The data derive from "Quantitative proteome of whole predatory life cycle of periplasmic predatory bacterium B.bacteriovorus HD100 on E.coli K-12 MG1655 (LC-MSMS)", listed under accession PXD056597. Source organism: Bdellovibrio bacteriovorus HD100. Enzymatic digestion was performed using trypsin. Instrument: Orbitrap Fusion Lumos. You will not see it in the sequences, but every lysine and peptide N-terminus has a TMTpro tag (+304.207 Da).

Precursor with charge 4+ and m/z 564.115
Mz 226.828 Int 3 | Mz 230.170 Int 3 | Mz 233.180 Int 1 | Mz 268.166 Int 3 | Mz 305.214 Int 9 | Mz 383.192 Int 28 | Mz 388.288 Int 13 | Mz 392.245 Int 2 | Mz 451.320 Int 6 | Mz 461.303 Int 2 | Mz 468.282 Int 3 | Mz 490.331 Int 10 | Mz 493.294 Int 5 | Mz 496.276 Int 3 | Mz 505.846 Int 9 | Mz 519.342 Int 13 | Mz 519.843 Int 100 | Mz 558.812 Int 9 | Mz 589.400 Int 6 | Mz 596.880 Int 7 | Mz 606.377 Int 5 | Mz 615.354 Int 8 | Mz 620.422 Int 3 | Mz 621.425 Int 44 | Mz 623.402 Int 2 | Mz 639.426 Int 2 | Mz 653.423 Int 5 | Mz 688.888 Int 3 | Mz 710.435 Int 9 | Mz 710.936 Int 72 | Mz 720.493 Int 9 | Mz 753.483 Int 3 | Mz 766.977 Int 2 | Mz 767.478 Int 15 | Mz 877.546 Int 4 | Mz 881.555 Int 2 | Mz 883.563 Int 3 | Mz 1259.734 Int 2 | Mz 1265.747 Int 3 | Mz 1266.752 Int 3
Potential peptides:
  STLKPGLDLVGKI | 0.99
Molecular formula: C85[13C]21H184N18[15N]6O27
Bonds covered: 9 of 12
Protein match: Alkyl hydroperoxide reductase C (ahpC, Q6MK92)
Taxon: Bdellovibrio bacteriovorus
Observed mass: 2252.431 Da
Residues the ladder does not order: P5-G6, G11-I13
Fragment annotation: y3 +GKI at 621.43, y4 +V at 720.49, b1 +S at 392.25, b2 +T at 493.29, b3 +L at 606.38, b4²⁺ +K at 519.84, b6²⁺ +PG at 596.88, b7²⁺ +L at 653.42, b8²⁺ +D at 710.94, b9²⁺ +L at 767.48, internal PGL at 268.17, internal PGLD at 383.19, internal GK at 490.33, internal PGLDL at 496.28, internal VGK at 589.40, whole tag at 305.21